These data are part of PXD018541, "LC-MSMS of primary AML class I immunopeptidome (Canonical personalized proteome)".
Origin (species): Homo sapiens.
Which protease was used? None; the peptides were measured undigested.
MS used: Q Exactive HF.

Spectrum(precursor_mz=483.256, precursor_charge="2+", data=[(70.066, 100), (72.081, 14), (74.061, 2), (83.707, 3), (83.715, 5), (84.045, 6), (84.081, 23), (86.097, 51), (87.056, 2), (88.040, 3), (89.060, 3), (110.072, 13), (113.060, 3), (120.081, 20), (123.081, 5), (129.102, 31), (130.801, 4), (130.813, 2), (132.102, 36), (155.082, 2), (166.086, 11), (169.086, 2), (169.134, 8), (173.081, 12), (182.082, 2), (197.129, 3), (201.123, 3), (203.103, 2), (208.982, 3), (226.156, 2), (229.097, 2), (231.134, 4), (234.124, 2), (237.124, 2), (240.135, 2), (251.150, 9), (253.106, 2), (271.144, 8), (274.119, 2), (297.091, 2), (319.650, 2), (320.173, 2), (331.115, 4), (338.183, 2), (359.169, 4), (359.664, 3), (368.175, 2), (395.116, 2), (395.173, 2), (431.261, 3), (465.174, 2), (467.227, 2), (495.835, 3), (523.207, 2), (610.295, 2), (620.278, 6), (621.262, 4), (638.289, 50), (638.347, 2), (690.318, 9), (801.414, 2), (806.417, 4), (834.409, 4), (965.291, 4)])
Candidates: {"IHSENGPVL": "99%"}
Intensity explained: 62%; Cleavages seen: 6 of 8; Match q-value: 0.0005; Protein: OTU domain-containing protein 4 (OTUD4, Q01804); Location: 308-316; Species: Homo sapiens; Residues whose order the peaks leave open: I1-H2, N5-G6
Fragment matches: 70.066 P immonium | 72.081 V immonium | 84.045 E-H2O immonium | 86.097 L/I immonium | 87.056 N immonium | 110.072 H immonium | 132.102 y1 | 155.082 GP internal | 169.134 PV-CO internal | 197.129 PV internal | 251.150 b2 | 319.650 b6++ | 320.173 b3-H2O | 338.183 b3 | 359.169 b7-H2O++ | 359.664 b7-NH3++ | 368.175 b7++ | 467.227 b4 | 610.295 a6 | 620.278 b6-H2O | 621.262 b6-NH3 | 638.289 b6 | 806.417 a8 | 834.409 b8